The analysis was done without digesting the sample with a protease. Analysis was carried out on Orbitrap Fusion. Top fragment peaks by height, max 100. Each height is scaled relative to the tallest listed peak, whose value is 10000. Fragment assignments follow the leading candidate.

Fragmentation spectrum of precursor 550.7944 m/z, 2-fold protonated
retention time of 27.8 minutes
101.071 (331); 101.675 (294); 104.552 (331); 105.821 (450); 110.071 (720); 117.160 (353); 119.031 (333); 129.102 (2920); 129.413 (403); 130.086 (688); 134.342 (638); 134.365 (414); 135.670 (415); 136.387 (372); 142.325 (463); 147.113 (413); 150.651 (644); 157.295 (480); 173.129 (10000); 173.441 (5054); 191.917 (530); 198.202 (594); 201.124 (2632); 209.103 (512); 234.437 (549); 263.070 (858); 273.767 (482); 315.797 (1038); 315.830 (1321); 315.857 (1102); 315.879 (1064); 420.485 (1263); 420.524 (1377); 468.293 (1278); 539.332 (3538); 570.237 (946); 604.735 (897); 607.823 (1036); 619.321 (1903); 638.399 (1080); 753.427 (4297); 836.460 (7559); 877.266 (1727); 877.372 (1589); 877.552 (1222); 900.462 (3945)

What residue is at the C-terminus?
K, that is, lysine.

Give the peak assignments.
a2+ at 173.129, y8-CH4SO+ at 836.460, y7+ at 753.427, y8+ at 900.462, y5+ at 539.332, y1-H2O+ at 129.102, b2+ at 201.124, y4+ at 468.293, y6+ at 638.399, internal-M[Oxidation]D at 263.070, immonium H at 110.071, y1-NH3+ at 130.086, internal-AH at 209.103, y1+ at 147.113

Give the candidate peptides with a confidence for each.
  TVM[Oxidation]DVAHLAK (confident, 99%)